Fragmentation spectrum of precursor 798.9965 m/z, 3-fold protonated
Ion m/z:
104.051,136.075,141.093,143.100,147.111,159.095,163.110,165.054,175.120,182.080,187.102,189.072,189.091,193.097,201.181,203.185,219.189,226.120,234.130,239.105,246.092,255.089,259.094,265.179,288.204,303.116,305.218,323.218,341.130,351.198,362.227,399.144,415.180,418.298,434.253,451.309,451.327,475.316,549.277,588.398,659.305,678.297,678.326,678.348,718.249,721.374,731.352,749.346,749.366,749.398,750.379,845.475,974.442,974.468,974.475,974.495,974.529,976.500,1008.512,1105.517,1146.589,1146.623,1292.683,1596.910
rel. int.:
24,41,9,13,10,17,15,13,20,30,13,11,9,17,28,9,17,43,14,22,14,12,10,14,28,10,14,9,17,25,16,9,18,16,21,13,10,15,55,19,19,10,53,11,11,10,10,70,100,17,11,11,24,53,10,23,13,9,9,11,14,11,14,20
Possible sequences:
1. [iTRAQ8plex]-EDEAPQMAGGMGGMGGMGGMGY 0.90
Mods: an iTRAQ 8-plex tag on the N-terminus | Formula: C89[13C]7H151N26[15N]O34S5 | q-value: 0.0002 | Species: Arachis hypogaea | Measured neutral mass: 2393.968 Da
What each peak is: {"b4": 749.37, "b2": 549.28, "b3": 678.33, "imm Y": 136.08, "y1": 182.08, "imm M": 104.05, "y2": 239.11, "b1": 434.25, "internal GGM": 246.09, "b7": 1105.52, "b4-18": 731.35, "b6": 974.48}

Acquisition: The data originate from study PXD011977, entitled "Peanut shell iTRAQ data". Organism: Arachis hypogaea. Sample conditions: run type: fraction series; material: shell; extract: high-pH reversed-phase peptide fraction; itraq channels: mixed treatment conditions. For digestion, trypsin was used. MS instrument: TripleTOF 5600.